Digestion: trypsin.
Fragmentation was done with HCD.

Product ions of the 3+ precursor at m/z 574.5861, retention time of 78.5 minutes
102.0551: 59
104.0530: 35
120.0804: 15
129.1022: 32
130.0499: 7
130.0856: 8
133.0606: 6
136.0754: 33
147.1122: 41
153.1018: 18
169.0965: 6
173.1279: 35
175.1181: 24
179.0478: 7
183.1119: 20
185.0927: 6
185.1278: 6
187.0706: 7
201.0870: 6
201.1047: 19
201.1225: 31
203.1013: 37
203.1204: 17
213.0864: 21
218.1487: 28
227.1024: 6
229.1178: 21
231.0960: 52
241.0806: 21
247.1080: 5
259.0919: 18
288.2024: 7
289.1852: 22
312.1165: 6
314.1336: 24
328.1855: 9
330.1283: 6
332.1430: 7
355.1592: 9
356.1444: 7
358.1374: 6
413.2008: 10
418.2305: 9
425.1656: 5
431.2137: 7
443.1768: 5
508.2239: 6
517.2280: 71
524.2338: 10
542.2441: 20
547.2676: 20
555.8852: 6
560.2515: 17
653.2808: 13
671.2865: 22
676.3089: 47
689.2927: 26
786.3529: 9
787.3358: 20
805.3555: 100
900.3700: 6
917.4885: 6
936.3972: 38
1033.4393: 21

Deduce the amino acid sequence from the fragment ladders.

At charge 3+, a precursor m/z of 574.5861 gives a neutral mass of 1720.736 Da.

y ladder, read from the C-terminal end, beginning with water plus a proton (19.018):
y1 147.1122: +128.0944 = K
y2 218.1487: +71.0365 = A
y3 289.1852: +71.0365 = A
y4 418.2305: +129.0453 = E
y5 547.2676: +129.0371 = E
y6 676.3089: +129.0413 = E
y7 805.3555: +129.0466 = E
y8 936.3972: +131.0417 = M
y9 1033.4393: +97.0421 = P
Delta (MH+ - last y): 688.30 = a gap, left open

b series | from N-terminus | start H+ (1.007):
b2 231.0960: +230.0887 = a gap that fits E + T (order open)
b3 332.1430: +101.0470 = T
b4 431.2137: +99.0707 = V
b5 560.2515: +129.0378 = E
b6 689.2927: +129.0412 = E
b7 786.3529: +97.0602 = P

Together the steps give [gap 230.0887]TVEEPMEEEEAAK, with each open stretch written as its mass.

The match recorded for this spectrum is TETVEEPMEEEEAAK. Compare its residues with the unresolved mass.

The gap of 230.0887 is TE, calculated 230.090.
Peptide mass: 1720.735 Da (calculated).

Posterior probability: 99%
Explained peaks: 102.0551 is Imm-E | 104.0530 is Imm-M | 129.1022 is y1-H2O | 130.0856 is y1-NH3 | 147.1122 is y1 | 201.0870 is internal EA | 201.1047 is y4-NH3++ | 201.1225 is y2-NH3 | 203.1013 is a2 | 213.0864 is b2-H2O | 218.1487 is y2 | 227.1024 is internal EP | 229.1178 is internal VE | 231.0960 is b2 | 241.0806 is internal EE-H2O | 259.0919 is internal EE | 289.1852 is y3 | 312.1165 is internal EEA-H2O | 314.1336 is b3-H2O | 330.1283 is internal EEA | 332.1430 is b3 | 356.1444 is internal EEP | 413.2008 is b4-H2O | 418.2305 is y4 | 431.2137 is b4 | 508.2239 is y9-H2O++ | 517.2280 is y9++ | 542.2441 is b5-H2O | 547.2676 is y5 | 560.2515 is b5 | 671.2865 is b6-H2O | 676.3089 is y6 | 689.2927 is b6 | 786.3529 is b7 | 787.3358 is y7-H2O | 805.3555 is y7 | 936.3972 is y8 | 1033.4393 is y9